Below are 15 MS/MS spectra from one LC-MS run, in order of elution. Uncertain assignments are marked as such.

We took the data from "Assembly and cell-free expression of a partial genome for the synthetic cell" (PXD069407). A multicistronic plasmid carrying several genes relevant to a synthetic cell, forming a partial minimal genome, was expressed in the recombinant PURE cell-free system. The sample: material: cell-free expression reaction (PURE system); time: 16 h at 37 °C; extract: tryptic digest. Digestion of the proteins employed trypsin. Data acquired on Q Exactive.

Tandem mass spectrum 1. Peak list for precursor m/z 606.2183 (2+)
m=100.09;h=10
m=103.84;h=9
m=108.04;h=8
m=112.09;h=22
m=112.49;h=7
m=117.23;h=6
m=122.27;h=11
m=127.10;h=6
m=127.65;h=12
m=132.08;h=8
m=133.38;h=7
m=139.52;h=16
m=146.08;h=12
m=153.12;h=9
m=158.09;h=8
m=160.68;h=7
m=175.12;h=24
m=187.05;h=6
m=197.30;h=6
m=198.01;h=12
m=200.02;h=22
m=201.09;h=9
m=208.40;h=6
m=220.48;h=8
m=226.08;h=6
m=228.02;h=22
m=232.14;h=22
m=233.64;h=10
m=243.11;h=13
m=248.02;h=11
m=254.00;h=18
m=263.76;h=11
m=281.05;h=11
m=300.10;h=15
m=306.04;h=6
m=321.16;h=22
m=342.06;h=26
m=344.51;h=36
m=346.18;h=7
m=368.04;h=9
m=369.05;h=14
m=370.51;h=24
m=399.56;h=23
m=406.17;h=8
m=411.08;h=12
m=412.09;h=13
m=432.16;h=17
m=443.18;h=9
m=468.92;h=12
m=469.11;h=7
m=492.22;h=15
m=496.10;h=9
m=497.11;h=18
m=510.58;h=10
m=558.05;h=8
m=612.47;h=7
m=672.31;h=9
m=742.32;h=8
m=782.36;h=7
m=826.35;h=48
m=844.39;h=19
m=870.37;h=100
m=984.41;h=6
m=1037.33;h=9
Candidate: AENQYYGTGR, carrying an iron(III) ion in place of three protons (+52.911 Da) at an undetermined site (40%)
Measured neutral mass: 1210.422 Da
Assignments: 175.12 y1; 232.14 y2; 844.39 y7; 254.00 b2; 368.04 b3; 496.10 b4; 1037.33 b9; 158.09 y1-NH3; 112.09 imm(R-NH3)

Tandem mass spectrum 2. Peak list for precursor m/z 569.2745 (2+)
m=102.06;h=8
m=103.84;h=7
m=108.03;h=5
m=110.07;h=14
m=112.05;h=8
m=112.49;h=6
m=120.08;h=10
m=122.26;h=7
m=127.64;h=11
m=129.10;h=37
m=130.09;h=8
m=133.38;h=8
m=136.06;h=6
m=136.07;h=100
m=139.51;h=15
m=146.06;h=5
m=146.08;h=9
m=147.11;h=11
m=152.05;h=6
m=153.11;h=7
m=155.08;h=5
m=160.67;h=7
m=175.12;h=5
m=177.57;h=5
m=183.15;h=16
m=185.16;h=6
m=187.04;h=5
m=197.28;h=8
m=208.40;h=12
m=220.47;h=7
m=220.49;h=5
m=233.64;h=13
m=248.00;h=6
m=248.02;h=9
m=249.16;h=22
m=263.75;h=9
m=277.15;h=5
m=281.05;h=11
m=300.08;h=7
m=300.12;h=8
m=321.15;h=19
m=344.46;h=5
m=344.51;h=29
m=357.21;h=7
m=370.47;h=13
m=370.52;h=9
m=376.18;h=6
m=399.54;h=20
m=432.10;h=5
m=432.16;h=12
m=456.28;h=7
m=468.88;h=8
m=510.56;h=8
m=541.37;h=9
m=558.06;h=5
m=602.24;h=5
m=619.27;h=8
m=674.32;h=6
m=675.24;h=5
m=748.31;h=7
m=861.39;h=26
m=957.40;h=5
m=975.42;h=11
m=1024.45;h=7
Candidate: LYLEQDDGGK (95%)
From protein: CDP-diacylglycerol--serine O-phosphatidyltransferase PssA (pssA, P23830); Measured neutral mass: 1136.534 Da; Stretches of unproven order: Q5-D6, D7-G9
Assignments: 147.11 y1; 376.18 y4; 619.27 y6; 748.31 y7; 861.39 y8; 1024.45 y9; 277.15 b2; 129.10 y1-H2O; 130.09 y1-NH3; 602.24 y6-NH3; 249.16 a2; 102.06 imm(E); 136.07 imm(Y)

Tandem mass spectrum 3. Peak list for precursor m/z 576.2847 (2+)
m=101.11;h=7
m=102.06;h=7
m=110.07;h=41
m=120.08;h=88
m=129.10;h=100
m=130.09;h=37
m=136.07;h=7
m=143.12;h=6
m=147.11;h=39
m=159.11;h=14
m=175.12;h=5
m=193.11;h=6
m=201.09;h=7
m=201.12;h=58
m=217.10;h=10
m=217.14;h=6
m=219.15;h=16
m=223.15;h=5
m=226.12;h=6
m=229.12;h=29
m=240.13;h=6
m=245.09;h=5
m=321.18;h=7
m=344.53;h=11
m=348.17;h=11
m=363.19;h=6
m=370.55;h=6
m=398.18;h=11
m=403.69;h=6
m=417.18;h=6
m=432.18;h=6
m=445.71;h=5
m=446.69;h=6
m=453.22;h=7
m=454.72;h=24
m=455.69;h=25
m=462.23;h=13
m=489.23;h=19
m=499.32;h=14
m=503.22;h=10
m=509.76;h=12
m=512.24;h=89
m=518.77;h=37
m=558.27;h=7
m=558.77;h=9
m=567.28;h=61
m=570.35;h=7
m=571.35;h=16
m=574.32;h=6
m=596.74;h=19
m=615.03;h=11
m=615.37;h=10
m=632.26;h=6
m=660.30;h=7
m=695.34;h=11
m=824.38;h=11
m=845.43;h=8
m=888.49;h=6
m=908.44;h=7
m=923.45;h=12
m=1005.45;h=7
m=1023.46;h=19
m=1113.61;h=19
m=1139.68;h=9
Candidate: no peptide assigned
Measured neutral mass: 1150.555 Da

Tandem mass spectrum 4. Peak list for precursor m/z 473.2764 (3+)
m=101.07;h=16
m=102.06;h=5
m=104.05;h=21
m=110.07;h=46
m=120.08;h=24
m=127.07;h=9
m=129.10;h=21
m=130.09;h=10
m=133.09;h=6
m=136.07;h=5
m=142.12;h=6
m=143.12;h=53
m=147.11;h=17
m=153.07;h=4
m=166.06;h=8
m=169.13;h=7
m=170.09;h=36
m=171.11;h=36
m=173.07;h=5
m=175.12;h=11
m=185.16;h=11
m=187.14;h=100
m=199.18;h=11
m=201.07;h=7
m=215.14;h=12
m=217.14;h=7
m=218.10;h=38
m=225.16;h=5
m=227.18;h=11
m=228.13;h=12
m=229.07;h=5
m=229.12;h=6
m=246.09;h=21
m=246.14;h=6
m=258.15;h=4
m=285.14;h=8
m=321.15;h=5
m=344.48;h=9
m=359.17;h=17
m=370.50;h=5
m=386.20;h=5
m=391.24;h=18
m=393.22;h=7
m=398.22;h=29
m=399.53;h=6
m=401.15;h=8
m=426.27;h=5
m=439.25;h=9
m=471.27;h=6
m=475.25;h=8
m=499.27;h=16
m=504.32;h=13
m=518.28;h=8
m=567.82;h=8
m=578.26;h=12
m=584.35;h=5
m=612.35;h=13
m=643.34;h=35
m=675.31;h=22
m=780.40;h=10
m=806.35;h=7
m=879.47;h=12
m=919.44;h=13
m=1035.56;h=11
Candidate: IGLVGVVHPELER (75%)
Measured neutral mass: 1416.807 Da
Assignments: 175.12 y1; 643.34 y5; 780.40 y6; 879.47 y7; 1035.56 y9; 518.28 y9++; 567.82 y10++; 171.11 b2; 143.12 a2; 393.22 internal-GVVH; 102.06 imm(E); 110.07 imm(H)

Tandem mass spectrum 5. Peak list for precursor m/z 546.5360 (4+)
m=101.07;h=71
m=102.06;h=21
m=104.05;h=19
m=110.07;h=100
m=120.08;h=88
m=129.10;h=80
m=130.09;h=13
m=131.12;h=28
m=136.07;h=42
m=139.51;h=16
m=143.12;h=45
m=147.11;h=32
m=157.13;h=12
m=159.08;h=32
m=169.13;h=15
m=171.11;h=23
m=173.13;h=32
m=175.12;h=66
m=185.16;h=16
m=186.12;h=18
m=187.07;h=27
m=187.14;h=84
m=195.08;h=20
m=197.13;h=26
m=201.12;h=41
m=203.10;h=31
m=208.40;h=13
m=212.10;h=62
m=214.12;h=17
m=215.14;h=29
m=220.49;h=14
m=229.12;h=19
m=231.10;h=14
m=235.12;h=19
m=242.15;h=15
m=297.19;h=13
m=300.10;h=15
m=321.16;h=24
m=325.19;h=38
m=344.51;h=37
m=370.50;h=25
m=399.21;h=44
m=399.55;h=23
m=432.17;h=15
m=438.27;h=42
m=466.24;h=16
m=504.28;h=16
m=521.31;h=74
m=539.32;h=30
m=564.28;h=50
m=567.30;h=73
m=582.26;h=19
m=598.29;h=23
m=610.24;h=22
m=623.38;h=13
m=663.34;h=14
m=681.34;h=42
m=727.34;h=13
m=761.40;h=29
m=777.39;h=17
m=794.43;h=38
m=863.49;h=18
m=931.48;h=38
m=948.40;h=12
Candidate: [+26.0157]-QGLITLQDDELHINPAHSR (90%)
From protein: Glycerol-3-phosphate acyltransferase (plsB, P0A7A7); Measured neutral mass: 2182.115 Da; Stretches of unproven order: Q1-G2, L6-L11, P15-A16, H17-S18
Assignments: 175.12 y1; 399.21 y3; 567.30 y5; 681.34 y6; 794.43 y7; 931.48 y8; 466.24 y8++; 212.10 b2; 325.19 b3; 438.27 b4; 539.32 b5; 195.08 b2-NH3; 521.31 b5-H2O; 297.19 a3; 101.07 imm(Q); 102.06 imm(E); 110.07 imm(H)

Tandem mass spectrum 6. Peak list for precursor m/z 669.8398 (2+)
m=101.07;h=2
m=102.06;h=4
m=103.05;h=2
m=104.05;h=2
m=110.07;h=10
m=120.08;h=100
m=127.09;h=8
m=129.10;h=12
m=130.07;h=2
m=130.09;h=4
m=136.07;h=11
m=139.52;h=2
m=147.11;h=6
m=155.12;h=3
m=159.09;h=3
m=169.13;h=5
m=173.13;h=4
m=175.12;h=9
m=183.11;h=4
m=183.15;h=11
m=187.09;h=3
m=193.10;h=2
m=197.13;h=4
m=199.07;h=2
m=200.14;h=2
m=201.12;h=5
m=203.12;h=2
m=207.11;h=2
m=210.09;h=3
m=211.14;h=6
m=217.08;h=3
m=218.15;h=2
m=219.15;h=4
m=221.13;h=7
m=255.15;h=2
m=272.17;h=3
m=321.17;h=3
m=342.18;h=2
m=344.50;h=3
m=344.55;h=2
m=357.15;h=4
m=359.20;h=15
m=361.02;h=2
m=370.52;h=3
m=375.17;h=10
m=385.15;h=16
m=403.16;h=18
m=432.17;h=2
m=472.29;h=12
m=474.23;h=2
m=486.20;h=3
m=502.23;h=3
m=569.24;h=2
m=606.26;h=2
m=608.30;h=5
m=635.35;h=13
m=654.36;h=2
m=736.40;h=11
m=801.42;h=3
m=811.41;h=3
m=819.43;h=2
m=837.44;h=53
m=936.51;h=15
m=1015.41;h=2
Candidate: N[-17.0265]GTFVTTYLSPR (70%)
Measured neutral mass: 1337.665 Da
Assignments: 175.12 y1; 272.17 y2; 359.20 y3; 472.29 y4; 635.35 y5; 736.40 y6; 837.44 y7; 936.51 y8; 403.16 b4; 502.23 b5; 255.15 y2-NH3; 342.18 y3-NH3; 819.43 y7-H2O; 385.15 b4-H2O; 375.17 a4; 474.23 a5; 173.13 internal-VT-CO; 183.11 internal-VT-H2O; 201.12 internal-VT; 120.08 imm(F); 136.07 imm(Y)

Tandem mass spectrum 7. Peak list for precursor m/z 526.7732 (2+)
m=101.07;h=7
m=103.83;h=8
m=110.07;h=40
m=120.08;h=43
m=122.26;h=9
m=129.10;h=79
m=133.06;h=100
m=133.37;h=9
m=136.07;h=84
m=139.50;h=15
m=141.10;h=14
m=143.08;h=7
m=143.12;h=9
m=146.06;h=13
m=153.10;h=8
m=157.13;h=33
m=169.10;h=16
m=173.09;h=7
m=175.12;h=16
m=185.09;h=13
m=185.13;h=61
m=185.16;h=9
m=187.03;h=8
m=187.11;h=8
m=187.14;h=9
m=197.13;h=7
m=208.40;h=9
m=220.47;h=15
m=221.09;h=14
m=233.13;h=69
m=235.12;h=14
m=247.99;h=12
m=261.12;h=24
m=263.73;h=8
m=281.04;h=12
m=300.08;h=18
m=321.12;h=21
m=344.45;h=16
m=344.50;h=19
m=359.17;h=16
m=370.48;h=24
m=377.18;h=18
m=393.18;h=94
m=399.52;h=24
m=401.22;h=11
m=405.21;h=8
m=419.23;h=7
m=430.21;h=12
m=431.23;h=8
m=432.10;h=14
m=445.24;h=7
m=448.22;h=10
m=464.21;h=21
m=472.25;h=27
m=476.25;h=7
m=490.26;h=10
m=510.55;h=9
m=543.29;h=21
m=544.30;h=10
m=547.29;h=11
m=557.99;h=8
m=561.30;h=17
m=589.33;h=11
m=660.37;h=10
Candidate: TAYQITEAR (35%)
Measured neutral mass: 1051.532 Da
Assignments: 175.12 y1; 476.25 y4; 589.33 y5; 173.09 b2; 464.21 b4; 101.07 imm(Q); 136.07 imm(Y)

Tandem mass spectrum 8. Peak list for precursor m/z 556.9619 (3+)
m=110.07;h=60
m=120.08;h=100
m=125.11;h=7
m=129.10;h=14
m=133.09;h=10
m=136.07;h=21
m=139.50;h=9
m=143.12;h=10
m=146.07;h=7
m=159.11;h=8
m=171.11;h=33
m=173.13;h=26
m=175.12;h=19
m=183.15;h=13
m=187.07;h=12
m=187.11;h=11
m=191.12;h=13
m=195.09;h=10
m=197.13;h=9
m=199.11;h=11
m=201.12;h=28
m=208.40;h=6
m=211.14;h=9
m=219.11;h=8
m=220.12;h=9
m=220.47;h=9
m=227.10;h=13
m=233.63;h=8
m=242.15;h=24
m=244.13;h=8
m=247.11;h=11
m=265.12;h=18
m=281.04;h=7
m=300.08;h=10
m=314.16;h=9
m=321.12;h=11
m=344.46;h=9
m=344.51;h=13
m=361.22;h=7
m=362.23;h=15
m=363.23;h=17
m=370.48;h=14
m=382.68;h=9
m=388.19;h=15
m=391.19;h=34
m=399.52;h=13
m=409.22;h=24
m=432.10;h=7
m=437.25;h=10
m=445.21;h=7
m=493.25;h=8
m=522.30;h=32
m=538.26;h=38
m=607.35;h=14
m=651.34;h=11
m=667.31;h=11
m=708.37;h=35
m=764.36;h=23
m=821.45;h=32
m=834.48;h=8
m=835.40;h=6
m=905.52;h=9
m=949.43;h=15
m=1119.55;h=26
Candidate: LSVLHGINAPEFFD[-18.0106]K (90%)
From protein: Glycerol-3-phosphate acyltransferase (plsB, P58130); Measured neutral mass: 1667.864 Da; Stretches of unproven order: L1-S2, V3-H5, D14-K15
Assignments: 244.13 y2; 391.19 y3; 538.26 y4; 667.31 y5; 764.36 y6; 382.68 y6++; 835.40 y7; 949.43 y8; 1119.55 y10; 201.12 b2; 607.35 b6; 834.48 b8; 905.52 b9; 129.10 y1-H2O; 227.10 y2-NH3; 173.13 a2; 143.12 internal-GI-CO; 159.11 internal-SV-CO; 171.11 internal-GI; 187.11 internal-SV; 195.09 internal-HG; 437.25 internal-SVLH; 445.21 internal-APEF; 110.07 imm(H); 120.08 imm(F)

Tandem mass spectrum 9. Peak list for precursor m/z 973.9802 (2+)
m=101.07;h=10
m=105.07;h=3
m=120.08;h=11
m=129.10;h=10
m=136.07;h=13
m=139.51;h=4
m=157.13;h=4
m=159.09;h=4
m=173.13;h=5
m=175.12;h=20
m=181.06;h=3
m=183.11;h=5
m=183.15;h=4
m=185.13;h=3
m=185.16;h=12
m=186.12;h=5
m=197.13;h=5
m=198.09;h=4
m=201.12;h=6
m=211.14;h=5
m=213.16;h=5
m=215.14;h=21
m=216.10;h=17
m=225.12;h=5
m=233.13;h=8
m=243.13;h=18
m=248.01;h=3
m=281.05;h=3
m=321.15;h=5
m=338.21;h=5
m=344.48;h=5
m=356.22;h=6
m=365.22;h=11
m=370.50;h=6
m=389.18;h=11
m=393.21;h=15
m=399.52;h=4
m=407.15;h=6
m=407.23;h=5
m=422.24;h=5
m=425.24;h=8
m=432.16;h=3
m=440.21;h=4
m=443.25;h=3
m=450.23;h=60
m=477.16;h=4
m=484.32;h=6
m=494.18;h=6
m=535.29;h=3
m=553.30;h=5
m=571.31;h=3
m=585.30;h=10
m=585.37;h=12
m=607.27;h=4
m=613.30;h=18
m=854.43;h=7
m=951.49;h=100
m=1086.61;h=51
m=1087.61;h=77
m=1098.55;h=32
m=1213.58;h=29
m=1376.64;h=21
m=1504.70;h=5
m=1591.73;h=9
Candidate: ELLSQYDFPGD[-18.0106]DTPIVR (45%); ELLSQYDFPGDD[-18.0106]TPIVR (45%)
From protein: Elongation factor Tu (tufA, P0A6N3); Measured neutral mass: 1945.946 Da
Assignments, taking the likeliest candidate: 175.12 y1; 484.32 y4; 585.37 y5; 854.43 y8; 951.49 y9; 1098.55 y10; 1213.58 y11; 1376.64 y12; 1504.70 y13; 1591.73 y14; 243.13 b2; 356.22 b3; 443.25 b4; 571.31 b5; 225.12 b2-H2O; 338.21 b3-H2O; 425.24 b4-H2O; 553.30 b5-H2O; 215.14 a2; 173.13 internal-LS-CO; 183.11 internal-LS-H2O; 183.15 internal-PI-CO; 185.16 internal-IV-CO; 198.09 internal-SQ-H2O; 201.12 internal-LS; 211.14 internal-PI; 213.16 internal-IV; 216.10 internal-SQ; 407.15 internal-QYD; 494.18 internal-SQYD; 101.07 imm(Q); 120.08 imm(F); 136.07 imm(Y)

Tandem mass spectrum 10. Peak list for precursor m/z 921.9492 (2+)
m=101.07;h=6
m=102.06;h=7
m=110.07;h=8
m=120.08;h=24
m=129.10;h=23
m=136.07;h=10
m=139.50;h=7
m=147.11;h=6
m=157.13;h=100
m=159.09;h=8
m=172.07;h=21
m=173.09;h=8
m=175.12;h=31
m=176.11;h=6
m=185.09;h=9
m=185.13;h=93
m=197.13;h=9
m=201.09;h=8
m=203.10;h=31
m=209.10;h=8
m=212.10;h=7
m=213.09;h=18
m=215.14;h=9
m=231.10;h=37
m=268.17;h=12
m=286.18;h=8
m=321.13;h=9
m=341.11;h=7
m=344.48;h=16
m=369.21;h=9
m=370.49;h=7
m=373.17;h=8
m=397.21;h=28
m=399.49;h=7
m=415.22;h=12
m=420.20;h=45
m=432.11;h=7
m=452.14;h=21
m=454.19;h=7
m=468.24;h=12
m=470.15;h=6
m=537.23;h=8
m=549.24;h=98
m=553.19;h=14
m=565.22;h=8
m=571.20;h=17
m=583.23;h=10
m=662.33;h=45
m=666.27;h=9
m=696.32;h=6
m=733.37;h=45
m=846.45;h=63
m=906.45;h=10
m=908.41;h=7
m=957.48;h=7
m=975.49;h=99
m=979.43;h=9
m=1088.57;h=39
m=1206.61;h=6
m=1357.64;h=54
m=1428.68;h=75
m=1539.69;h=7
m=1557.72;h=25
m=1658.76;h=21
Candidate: ALTEAN[-17.0265]GDIELAIENMR (70%)
Measured neutral mass: 1841.884 Da
Assignments: 175.12 y1; 420.20 y3; 549.24 y4; 662.33 y5; 733.37 y6; 846.45 y7; 975.49 y8; 1088.57 y9; 1357.64 y12; 1428.68 y13; 1557.72 y14; 1658.76 y15; 185.13 b2; 286.18 b3; 415.22 b4; 957.48 y8-H2O; 1539.69 y14-H2O; 268.17 b3-H2O; 397.21 b4-H2O; 468.24 b5-H2O; 979.43 b10-H2O; 157.13 a2; 173.09 internal-EA-CO; 197.13 internal-LT-H2O; 201.09 internal-EA; 203.10 internal-TE-CO; 213.09 internal-TE-H2O; 215.14 internal-LT; 231.10 internal-TE; 341.11 internal-AN[-17.0265]GD; 102.06 imm(E)

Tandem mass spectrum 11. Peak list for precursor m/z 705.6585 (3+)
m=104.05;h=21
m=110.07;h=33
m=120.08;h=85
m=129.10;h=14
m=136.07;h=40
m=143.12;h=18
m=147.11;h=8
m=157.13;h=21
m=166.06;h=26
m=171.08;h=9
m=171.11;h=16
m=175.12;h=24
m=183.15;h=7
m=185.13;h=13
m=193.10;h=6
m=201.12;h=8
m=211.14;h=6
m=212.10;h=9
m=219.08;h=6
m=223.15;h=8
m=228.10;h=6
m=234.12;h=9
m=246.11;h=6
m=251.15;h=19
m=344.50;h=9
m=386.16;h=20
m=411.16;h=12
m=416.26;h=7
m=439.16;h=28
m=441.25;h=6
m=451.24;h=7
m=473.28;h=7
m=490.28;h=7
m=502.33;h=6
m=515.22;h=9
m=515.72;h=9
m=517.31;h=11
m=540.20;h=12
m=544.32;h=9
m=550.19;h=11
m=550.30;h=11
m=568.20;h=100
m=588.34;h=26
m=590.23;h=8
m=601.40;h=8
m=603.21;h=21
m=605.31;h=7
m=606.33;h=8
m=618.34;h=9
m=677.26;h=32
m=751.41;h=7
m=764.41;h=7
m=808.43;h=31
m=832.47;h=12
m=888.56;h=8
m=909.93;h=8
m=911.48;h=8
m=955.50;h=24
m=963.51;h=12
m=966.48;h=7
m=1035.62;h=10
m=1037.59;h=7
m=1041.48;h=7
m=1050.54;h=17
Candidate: IHAEVPLSEMFGYATQLR with an iron(III) ion in place of three protons (+52.911 Da) (unlocalised) (90%)
From protein: Elongation factor G (fusA, P0A6N0); Measured neutral mass: 2113.954 Da
Assignments: 175.12 y1; 416.26 y3; 517.31 y4; 751.41 y6; 808.43 y7; 955.50 y8; 251.15 b2; 603.21 b5; 515.22 b9++; 223.15 a2; 104.05 imm(M); 110.07 imm(H); 120.08 imm(F); 136.07 imm(Y); 515.72 b9++ iso1

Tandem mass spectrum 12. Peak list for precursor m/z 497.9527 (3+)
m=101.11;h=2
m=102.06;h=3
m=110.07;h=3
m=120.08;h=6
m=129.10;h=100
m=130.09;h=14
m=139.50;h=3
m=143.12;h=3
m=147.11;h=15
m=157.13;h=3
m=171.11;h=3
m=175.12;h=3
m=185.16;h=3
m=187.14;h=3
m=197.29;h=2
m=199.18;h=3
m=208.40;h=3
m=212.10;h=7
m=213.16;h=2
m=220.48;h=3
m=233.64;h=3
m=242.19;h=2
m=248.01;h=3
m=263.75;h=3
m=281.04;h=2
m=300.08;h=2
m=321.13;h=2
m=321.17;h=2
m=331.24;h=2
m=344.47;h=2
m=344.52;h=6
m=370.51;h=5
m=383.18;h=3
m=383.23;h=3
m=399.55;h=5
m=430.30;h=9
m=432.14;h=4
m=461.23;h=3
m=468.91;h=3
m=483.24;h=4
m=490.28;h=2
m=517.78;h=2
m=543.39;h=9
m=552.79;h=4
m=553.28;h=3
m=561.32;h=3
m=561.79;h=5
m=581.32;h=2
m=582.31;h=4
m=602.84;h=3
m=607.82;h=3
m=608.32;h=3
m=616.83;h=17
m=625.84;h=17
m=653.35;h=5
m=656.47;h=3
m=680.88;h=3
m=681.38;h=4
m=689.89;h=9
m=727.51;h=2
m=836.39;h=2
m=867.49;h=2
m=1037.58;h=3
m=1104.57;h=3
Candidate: LKENLEALLVALK with a calcium ion in place of two protons (+37.947 Da) (unlocalised) (90%)
From protein: Large ribosomal subunit protein uL1 (rplA, P0A7L2); Measured neutral mass: 1490.836 Da
Assignments: 147.11 y1; 331.24 y3; 430.30 y4; 543.39 y5; 656.47 y6; 727.51 y7; 561.32 y10++; 625.84 y11++; 689.89 y12++; 242.19 b2; 383.18 b6++; 836.39 b7; 581.32 b10++; 616.83 b11++; 129.10 y1-H2O; 130.09 y1-NH3; 680.88 y12-H2O++; 681.38 y12-NH3++; 607.82 b11-H2O++; 608.32 b11-NH3++; 101.11 imm(K); 102.06 imm(E)

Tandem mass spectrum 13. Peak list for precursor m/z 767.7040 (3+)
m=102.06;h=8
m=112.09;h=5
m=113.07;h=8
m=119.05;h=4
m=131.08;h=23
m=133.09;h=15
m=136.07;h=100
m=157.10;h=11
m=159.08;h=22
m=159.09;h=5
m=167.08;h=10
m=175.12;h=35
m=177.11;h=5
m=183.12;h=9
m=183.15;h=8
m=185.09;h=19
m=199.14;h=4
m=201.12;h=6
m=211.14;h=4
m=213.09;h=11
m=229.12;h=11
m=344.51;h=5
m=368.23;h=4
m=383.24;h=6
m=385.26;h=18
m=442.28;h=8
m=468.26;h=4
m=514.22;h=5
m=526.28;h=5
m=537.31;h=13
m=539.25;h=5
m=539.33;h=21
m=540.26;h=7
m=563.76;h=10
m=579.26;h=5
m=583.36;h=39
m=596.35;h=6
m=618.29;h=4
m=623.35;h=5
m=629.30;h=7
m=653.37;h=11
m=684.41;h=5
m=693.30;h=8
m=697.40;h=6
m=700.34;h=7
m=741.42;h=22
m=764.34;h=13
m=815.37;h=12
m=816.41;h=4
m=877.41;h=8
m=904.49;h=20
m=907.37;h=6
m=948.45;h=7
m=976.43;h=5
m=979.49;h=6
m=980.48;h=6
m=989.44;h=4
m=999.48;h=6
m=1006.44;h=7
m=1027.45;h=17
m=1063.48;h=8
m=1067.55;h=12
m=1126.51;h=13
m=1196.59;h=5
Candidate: ASPSLLDGIVVEYYGTPTPLR + an iron(III) ion in place of three protons (+52.911 Da) (site open) (90%)
From protein: Ribosome-recycling factor (frr, P0A807); Measured neutral mass: 2300.090 Da
Assignments: 175.12 y1; 385.26 y3; 583.36 y5; 684.41 y6; 741.42 y7; 904.49 y8; 1067.55 y9; 1196.59 y10; 159.08 b2; 907.37 b9; 1006.44 b10; 368.23 y3-NH3; 131.08 a2; 157.10 internal-SP-CO; 167.08 internal-SP-H2O; 183.15 internal-PL-CO; 185.09 internal-SP; 199.14 internal-VV; 201.12 internal-SL; 211.14 internal-PL; 229.12 internal-VE; 102.06 imm(E); 112.09 imm(R-NH3); 136.07 imm(Y)

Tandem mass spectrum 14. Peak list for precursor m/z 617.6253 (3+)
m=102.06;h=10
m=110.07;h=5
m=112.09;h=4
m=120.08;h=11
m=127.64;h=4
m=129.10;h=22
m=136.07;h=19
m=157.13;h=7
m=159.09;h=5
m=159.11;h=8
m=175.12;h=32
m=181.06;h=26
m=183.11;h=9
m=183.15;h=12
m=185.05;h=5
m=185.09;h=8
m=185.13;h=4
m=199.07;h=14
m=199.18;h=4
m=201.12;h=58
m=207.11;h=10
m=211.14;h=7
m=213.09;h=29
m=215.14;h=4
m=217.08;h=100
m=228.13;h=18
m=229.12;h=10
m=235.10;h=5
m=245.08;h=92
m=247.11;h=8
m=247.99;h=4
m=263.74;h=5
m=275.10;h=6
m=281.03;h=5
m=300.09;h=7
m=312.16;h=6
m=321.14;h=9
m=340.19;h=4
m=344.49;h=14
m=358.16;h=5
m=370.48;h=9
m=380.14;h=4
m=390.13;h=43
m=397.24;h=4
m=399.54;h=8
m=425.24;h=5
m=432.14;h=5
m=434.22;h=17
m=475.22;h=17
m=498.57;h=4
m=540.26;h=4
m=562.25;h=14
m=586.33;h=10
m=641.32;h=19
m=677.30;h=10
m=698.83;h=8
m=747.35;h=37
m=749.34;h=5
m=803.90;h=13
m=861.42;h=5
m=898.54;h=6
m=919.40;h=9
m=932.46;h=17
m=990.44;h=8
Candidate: DELPDVIDALANEMQR with a sodium ion in place of a proton (+21.982 Da) (unlocalised) (90%)
From protein: Glycerol-3-phosphate acyltransferase (plsB, P58130); Measured neutral mass: 1849.854 Da
Assignments: 175.12 y1; 434.22 y3; 677.30 y5; 861.42 y7; 932.46 y8; 641.32 y11++; 698.83 y12++; 747.35 y13++; 498.57 y13+++; 803.90 y14++; 245.08 b2; 358.16 b3; 919.40 b8; 990.44 b9; 217.08 a2; 157.13 internal-AL-CO; 183.15 internal-LP-CO; 185.09 internal-PD-CO; 185.13 internal-AL; 211.14 internal-LP; 213.09 internal-PD; 312.16 internal-PDV; 340.19 internal-ELP; 425.24 internal-LPDV; 562.25 internal-PDVID[+21.9819]; 102.06 imm(E); 112.09 imm(R-NH3)

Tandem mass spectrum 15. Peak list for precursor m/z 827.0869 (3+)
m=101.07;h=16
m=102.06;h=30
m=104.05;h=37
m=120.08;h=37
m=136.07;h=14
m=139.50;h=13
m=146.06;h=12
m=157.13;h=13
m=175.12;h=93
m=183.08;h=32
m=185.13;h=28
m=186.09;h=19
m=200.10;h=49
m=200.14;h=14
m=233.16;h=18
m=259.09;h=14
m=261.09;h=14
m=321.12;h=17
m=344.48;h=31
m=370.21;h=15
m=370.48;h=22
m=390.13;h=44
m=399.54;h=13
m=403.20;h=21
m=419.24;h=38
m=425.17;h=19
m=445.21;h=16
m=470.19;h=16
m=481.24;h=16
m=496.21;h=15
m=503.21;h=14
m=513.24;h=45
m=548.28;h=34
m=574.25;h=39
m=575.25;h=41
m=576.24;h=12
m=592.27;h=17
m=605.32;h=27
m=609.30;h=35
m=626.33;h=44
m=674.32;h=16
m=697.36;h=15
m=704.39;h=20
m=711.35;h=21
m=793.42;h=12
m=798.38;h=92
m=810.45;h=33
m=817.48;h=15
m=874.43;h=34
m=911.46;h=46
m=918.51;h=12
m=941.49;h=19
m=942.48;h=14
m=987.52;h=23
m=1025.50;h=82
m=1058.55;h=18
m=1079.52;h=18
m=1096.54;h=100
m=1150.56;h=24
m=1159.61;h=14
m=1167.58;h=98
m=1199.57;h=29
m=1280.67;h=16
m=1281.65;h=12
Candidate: AQQNAIALMEEIAANLSYEMIR (75%)
Measured neutral mass: 2478.239 Da
Assignments: 175.12 y1; 419.24 y3; 548.28 y4; 711.35 y5; 798.38 y6; 911.46 y7; 1025.50 y8; 1096.54 y9; 1167.58 y10; 1280.67 y11; 200.10 b2; 513.24 b5; 626.33 b6; 697.36 b7; 810.45 b8; 941.49 b9; 1199.57 b11; 1079.52 y9-NH3; 1150.56 y10-NH3; 183.08 b2-NH3; 425.17 b4-NH3; 496.21 b5-NH3; 609.30 b6-NH3; 793.42 b8-NH3; 157.13 internal-AI-CO; 185.13 internal-AI; 186.09 internal-NA; 259.09 internal-EE; 261.09 internal-ME; 370.21 internal-NAIA; 390.13 internal-MEE; 445.21 internal-ALME; 503.21 internal-LMEE; 101.07 imm(Q); 102.06 imm(E); 104.05 imm(M); 136.07 imm(Y)